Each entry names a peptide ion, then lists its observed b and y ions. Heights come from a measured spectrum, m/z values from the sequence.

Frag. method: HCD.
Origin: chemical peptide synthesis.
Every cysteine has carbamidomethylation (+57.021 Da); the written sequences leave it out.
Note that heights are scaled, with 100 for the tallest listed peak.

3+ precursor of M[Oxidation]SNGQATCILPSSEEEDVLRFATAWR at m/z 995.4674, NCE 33
175.119 31 y1
235.075 14 b2
349.118 7 b3
406.139 9 b4
560.325 24 y9(2+)
617.838 6 y10(2+)
682.359 5 y11(2+)
746.881 10 y12(2+)
854.918 4 y14(2+)
946.961 100 y16(2+)
1003.503 42 y17(2+)
1060.045 13 y18(2+)
1119.642 6 y9
1140.060 24 y19(2+)
1190.584 32 y20(2+)
1226.102 26 y21(2+)
1318.642 7 y23(2+)

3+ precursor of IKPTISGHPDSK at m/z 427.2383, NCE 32
147.113 6 y1
223.616 4 y4(2+)
234.145 38 y2
242.186 17 b2
292.145 2 y5(2+)
349.172 7 y3
364.172 6 y7(2+)
420.714 5 y8(2+)
446.225 100 y4
471.238 9 y9(2+)
519.764 53 y10(2+)
583.283 9 y5
583.812 4 y11(2+)
640.305 17 y6
727.337 73 y7
840.421 63 y8
941.469 54 y9
1038.521 3 y10

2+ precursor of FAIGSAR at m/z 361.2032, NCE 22
175.119 2 y1
219.113 45 b2
252.150 13 y5(2+)
332.197 2 b3
333.188 4 y3
390.210 66 y4
503.294 100 y5
574.331 28 y6

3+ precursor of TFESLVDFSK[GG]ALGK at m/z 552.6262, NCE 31
147.113 11 y1
204.134 60 y2
249.123 73 b2
315.700 2 y5(2+)
317.218 24 y3
359.216 5 y6(2+)
378.166 14 b3
388.255 35 y4
432.751 22 y7(2+)
465.198 9 b4
490.264 9 y8(2+)
539.798 21 y9(2+)
578.282 11 b5
596.340 10 y10(2+)
630.393 28 y5
639.856 17 y11(2+)
677.350 5 b6
704.378 21 y12(2+)
717.425 64 y6
777.912 6 y13(2+)
792.377 7 b7
864.494 40 y7
939.446 1 b8
979.521 100 y8
1078.589 35 y9
1191.673 4 y10
1278.705 1 y11

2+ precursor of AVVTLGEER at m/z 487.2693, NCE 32
171.113 61 b2
175.119 12 y1
270.181 11 b3
302.158 2 y5(2+)
304.162 15 y2
352.682 1 y6(2+)
371.229 7 b4
402.217 1 y7(2+)
433.204 4 y3
490.226 66 y4
603.310 55 y5
704.357 100 y6
803.426 81 y7

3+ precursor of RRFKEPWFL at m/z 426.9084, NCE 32
132.102 48 y1
157.108 3 b2(2+)
279.170 25 y2
294.690 13 b4(2+)
313.210 2 b2
359.211 65 b5(2+)
407.738 32 b6(2+)
460.278 6 b3
483.758 2 y7(2+)
500.777 100 b7(2+)
574.312 56 b8(2+)
588.373 4 b4
717.415 5 b5
814.468 6 b6
1000.548 2 b7

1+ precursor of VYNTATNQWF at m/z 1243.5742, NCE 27
166.086 10 y1
263.139 9 b2
352.166 21 y2
377.182 18 b3
478.230 24 b4
480.224 16 y3
549.267 37 b5
594.267 10 y4
650.314 22 b6
695.315 15 y5
764.357 50 b7
766.352 12 y6
892.416 100 b8

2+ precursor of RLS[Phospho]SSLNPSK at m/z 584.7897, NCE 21
147.113 13 y1
270.192 25 b2
331.198 91 y3
437.191 9 b3
445.241 20 y4
468.221 4 b8(2+)
511.737 4 b9(2+)
645.357 4 y6
724.339 10 b6
732.389 32 y7
838.382 100 b7
899.387 17 y8
1022.467 15 b9

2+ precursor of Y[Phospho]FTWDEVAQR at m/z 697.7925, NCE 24
175.119 21 y1
303.178 17 y2
374.215 55 y3
391.105 45 b2
452.220 3 y7(2+)
473.283 24 y4
492.153 59 b3
502.743 27 y8(2+)
576.278 6 y9(2+)
602.326 26 y5
678.232 5 b4
717.353 91 y6
793.259 6 b5
903.432 91 y7
922.302 9 b6
1004.480 100 y8
1021.370 12 b7
1220.466 4 b9

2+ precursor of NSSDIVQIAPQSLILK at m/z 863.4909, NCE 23
147.113 4 y1
202.082 8 b2
260.197 9 y2
289.114 1 b3
373.281 6 y3
404.141 26 b4
486.365 1 y4
517.225 33 b5
573.397 3 y5
616.294 29 b6
744.352 19 b7
762.953 2 y14(2+)
798.508 67 y7
857.436 37 b8
869.545 100 y8
928.473 22 b9
982.630 37 y9
1110.688 51 y10
1209.757 38 y11
1322.841 4 y12
1353.701 2 b13
1437.868 3 y13
1466.785 3 b14
1579.869 2 b15

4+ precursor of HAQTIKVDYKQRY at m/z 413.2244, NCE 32
182.081 20 y1
209.103 37 b2
297.672 35 y4(2+)
337.162 11 b3
338.182 12 y2
379.203 98 y5(2+)
389.732 12 b7(2+)
436.717 6 y6(2+)
438.210 25 b4
447.246 63 b8(2+)
466.241 100 y3
486.251 9 y7(2+)
490.272 1 b12(3+)
528.777 4 b9(2+)
550.298 20 y8(2+)
551.294 21 b5
594.336 28 y4
606.840 1 y9(2+)
657.364 2 y10(2+)
679.389 3 b6
757.399 7 y5
872.426 8 y6
971.495 5 y7